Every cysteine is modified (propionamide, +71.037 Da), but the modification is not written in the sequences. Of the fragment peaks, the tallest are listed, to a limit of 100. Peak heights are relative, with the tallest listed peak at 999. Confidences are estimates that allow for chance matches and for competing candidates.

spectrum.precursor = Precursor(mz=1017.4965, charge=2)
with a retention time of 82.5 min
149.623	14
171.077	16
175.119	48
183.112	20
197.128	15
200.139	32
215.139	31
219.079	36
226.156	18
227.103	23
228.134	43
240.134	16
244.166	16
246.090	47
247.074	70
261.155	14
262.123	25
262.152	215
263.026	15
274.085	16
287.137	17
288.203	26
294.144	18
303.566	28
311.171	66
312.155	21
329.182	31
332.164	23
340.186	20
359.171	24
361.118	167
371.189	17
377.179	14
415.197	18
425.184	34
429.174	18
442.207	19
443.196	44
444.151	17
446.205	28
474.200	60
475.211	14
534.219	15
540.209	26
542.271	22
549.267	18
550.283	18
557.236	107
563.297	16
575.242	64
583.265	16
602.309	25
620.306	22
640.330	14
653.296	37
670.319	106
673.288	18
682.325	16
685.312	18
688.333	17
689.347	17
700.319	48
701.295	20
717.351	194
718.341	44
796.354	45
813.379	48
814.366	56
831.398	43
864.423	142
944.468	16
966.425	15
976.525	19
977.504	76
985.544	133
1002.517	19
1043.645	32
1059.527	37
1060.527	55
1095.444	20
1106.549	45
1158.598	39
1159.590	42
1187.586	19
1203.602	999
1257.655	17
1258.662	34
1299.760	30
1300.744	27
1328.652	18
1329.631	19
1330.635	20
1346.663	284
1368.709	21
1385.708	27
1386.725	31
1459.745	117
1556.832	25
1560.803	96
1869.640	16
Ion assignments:
175.119,y1
262.152,y2
377.179,y3
549.267,y5
620.306,y6
717.351,y7
864.423,y8
977.504,y9
1106.549,y10
1203.602,y11
602.309,y11++
1346.663,y12
1459.745,y13
1560.803,y14
247.074,b2
361.118,b3
474.200,b4
575.242,b5
688.333,b6
831.398,b7
359.171,y3-H2O
700.319,y7-NH3
1328.652,y12-H2O
1329.631,y12-NH3
557.236,b5-H2O
670.319,b6-H2O
813.379,b7-H2O
814.366,b7-NH3
219.079,a2
446.205,a4
197.128,LT-H2O internal
200.139,NL-CO internal
215.139,LT internal
227.103,PE internal
228.134,NL internal
240.134,PAA internal
246.090,MN internal
311.171,NLT-H2O internal
329.182,NLT internal
340.186,PEI internal
1330.635,y12-NH3 iso1
Putative peptide: DMNLTLE[+14.0157]PEIFPAATDSR - probable, 90%
Mods: methylation on E7 | Molecular formula: C88H140N22O31S | Calculated mass: 2032.9776 Da | Mass error: +0.4 ppm | Intensity explained: 71% | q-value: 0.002 | Residues whose order the peaks leave open: D1-M2, A14-T15

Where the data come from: The sample was sourced from Bos taurus. Sample details: strain: German Holstein; material: kidney cortex and medulla; medium: total mixed ration, 15% crude protein. Protease: trypsin. Acquisition instrument: Q Exactive HF.